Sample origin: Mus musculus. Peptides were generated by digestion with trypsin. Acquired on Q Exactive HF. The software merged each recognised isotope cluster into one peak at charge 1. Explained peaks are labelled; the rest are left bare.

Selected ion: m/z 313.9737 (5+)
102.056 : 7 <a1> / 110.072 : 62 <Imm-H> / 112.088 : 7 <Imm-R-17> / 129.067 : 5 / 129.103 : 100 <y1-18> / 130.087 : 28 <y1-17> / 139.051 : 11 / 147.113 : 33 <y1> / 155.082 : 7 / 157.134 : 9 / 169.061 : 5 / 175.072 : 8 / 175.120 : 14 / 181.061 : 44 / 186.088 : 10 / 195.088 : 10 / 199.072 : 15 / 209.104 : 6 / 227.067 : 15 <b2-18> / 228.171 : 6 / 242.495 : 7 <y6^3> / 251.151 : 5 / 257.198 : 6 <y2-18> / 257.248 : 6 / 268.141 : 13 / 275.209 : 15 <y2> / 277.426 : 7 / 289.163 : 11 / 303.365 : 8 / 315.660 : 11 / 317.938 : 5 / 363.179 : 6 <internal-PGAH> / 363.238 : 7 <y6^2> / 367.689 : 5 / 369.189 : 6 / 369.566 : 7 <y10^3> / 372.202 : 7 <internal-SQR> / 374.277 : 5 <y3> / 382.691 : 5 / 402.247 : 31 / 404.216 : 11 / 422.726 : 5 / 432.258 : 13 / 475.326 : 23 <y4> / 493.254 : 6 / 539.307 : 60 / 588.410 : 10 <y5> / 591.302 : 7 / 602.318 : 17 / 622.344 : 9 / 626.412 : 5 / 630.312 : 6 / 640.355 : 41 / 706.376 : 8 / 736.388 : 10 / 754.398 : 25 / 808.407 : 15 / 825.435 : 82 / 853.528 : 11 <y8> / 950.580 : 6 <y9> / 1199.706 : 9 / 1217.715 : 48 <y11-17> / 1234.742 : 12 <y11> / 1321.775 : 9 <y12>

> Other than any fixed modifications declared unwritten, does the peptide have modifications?
None to report.

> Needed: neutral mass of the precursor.
It is 1564.832 Da, since (m/z − 1.00728) × 5 gives that value.

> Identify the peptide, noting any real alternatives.
EDSQRPGAHLTVKK (confidence 99%)

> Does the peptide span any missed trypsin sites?
It contains 1, located after K13.

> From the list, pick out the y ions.
y1, y2, y3, y4, y5, y6, y8, y9, y10, y11 and y12.

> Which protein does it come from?
Heterogeneous nuclear ribonucleoprotein A1 (Hnrnpa1, P49312), residues 93 to 106.